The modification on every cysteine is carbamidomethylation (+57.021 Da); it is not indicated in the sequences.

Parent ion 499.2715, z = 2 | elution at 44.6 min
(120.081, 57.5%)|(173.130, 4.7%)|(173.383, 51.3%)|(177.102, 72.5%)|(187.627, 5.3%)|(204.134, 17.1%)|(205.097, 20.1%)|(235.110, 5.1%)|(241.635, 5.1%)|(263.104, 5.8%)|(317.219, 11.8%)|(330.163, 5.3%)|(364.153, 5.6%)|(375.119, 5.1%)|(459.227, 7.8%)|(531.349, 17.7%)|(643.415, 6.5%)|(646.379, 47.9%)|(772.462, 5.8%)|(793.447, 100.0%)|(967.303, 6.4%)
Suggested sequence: GFFDTLLGK
Confidence in the match: firm, 99%
Modified residues: none
Chemical formula: C48H72N10O13
Calculated mass: 996.5280 Da
Precursor error: +0.4 ppm
Cleavages seen: 5 of 8
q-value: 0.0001
Measured neutral mass: 996.528 Da
Order taken from the database: G1-F2, T5-L6, G8-K9
Matched peaks:
* 793.447 = y7
* 177.102 = a2
* 120.081 = immonium F
* 646.379 = y6
* 205.097 = b2
* 531.349 = y5
* 204.134 = y2
* 317.219 = y3
* 263.104 = internal FD
* 364.153 = internal FDT
* 235.110 = internal FD-CO

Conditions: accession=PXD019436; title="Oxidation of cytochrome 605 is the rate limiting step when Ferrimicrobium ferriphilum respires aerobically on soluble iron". This sample is of Ferrimicrobium acidiphilum DSM 19497 origin. Experimental condition: strain: DSM 19497; material: cells. Proteolytic enzyme: trypsin. Fragmentation: HCD; instrument: Orbitrap Fusion.